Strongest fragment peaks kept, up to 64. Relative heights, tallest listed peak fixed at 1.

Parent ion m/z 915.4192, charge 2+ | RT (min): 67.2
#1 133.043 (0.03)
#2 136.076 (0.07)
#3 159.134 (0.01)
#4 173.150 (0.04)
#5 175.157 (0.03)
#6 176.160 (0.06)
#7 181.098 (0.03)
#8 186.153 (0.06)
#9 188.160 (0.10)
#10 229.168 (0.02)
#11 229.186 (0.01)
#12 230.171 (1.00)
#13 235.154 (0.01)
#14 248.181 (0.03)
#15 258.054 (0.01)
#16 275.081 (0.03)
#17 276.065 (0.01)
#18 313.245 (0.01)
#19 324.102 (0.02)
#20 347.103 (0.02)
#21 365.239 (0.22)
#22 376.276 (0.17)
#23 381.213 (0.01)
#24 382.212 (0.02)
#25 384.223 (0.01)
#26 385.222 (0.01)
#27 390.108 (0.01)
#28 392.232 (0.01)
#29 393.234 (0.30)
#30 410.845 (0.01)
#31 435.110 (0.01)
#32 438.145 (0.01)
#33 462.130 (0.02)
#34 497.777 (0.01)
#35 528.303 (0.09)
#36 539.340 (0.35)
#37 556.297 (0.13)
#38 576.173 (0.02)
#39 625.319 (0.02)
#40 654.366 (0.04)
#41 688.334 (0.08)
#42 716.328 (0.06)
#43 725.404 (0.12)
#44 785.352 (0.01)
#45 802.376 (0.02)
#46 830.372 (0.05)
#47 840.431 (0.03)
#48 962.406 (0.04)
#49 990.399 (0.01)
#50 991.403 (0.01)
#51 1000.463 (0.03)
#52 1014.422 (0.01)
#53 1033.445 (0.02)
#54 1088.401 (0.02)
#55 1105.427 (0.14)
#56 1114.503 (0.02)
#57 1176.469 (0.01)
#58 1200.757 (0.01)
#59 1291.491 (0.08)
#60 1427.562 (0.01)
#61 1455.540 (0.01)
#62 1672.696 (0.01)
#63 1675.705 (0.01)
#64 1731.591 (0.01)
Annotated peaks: 376.276 y1 +K[TMT6plex]; 539.340 y2 +Y; 654.366 y3 +D; 725.404 y4 +A; 840.431 y5 +D; 1000.463 y6 +C[Carbamidomethyl]; 1114.503 y7 +N; 393.234 b1 +[TMT6plex]-Y; 556.297 b2 +Y; 716.328 b3 +C[Carbamidomethyl]; 830.372 b4 +N; 990.399 b5 +C[Carbamidomethyl]; 1105.427 b6 +D; 1176.469 b7 +A; 1291.491 b8 +D; 1088.401 b6-NH3; 365.239 a1; 528.303 a2; 688.334 a3; 802.376 a4; 962.406 a5; 275.081 internal C[Carbamidomethyl]N; 276.065 internal C[Carbamidomethyl]D; 324.102 internal YC[Carbamidomethyl]; 347.103 internal C[Carbamidomethyl]DA; 390.108 internal NC[Carbamidomethyl]D; 435.110 internal C[Carbamidomethyl]NC[Carbamidomethyl]; 438.145 internal YC[Carbamidomethyl]N; 462.130 internal C[Carbamidomethyl]DAD; 133.043 immonium C(cam); 136.076 immonium Y; 230.171 cleaved tag; 991.403 b5 M+1
Likeliest peptide: [TMT6plex]-YYC[Carbamidomethyl]NC[Carbamidomethyl]DADYK[TMT6plex] [confident, 99%]
PTMs: a TMT 6/10/11-plex tag on the N-terminus, carbamidomethylation on C3, carbamidomethylation on C5 and a TMT 6/10/11-plex tag on K10
Molecular formula: C74[13C]8H118N16[15N]2O25S2
Precursor mass error: +4.0 ppm
From protein: Contactin-associated protein-like 2 (Cntnap2, Q9CPW0)
Residues: 741-750
Protein's organism: Mus musculus
Neutral mass: 1828.824 Da
Order taken from the database: none

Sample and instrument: This sample is of Mus musculus origin. Sample details: material: spinal cord, Triton X-100 insoluble fraction; extract: 0.5% Triton X-100 insoluble fraction. enzyme=trypsin. The spectra were recorded on Orbitrap Fusion Lumos.